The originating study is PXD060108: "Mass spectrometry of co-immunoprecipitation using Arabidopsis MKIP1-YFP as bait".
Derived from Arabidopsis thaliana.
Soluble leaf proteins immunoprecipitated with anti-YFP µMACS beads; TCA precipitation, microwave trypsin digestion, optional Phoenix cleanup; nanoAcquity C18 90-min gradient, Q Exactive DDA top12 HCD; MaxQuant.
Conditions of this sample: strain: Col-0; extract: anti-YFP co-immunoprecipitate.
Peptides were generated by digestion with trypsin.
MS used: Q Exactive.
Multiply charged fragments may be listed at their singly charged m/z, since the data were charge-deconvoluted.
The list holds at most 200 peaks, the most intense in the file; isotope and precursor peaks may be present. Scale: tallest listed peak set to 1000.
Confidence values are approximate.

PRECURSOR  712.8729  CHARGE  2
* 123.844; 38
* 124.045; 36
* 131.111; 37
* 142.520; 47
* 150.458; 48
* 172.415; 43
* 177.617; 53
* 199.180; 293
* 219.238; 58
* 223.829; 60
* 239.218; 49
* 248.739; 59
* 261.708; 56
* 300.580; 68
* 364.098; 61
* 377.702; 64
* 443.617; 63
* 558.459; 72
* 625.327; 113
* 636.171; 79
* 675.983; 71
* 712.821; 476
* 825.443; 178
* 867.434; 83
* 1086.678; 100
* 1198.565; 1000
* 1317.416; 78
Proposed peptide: IISNGDSISIYSR (high)
Modifications: none; Calculated mass: 1423.7307 Da; Precursor error: +0.4 ppm; Bond coverage: 3 of 12; Measured neutral mass: 1423.731 Da; Stretches of unproven order: S3-D6, S7-I8, S9-R13
Assigned peaks: [(199.18, "a2"), (625.33, "y5"), (825.44, "y7"), (1198.57, "y11")]